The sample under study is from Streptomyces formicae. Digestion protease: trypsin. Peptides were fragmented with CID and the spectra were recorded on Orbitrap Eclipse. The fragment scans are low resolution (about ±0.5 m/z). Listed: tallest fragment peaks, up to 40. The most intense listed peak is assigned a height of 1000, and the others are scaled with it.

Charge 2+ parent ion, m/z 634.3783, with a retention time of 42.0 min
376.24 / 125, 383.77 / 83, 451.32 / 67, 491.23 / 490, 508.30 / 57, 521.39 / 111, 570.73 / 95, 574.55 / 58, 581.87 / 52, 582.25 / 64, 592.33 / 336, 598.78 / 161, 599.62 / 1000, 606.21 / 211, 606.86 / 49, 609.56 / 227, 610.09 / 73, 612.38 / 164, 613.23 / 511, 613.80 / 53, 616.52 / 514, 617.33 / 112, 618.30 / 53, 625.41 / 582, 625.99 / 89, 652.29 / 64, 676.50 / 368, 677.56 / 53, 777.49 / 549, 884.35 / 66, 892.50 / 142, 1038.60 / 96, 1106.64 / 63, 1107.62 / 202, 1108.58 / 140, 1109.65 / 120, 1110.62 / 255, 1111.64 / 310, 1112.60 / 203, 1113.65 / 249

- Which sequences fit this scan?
  (+304.21)-ADTPAGK(+304.21) [confident]

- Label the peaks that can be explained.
  p-H2O 2+ = 625.41, y5 = 777.49, b2 = 491.23, y4 = 676.50, b3 = 592.33, y6 = 892.50, b1 = 376.24, y1 = 451.32, y2 = 508.30, y4 M+1 = 677.56

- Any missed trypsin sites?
  Count: 0.

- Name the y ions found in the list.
  y1, y2, y4, y5 and y6.

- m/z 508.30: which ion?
  That peak, m/z 508.30, is y2: the last 2 residues (GK), charge 1+.

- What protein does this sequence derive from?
  Aconitate hydratase (acnA, A0ABY3WH44), residues 701 to 707 (shared; other genes: 1).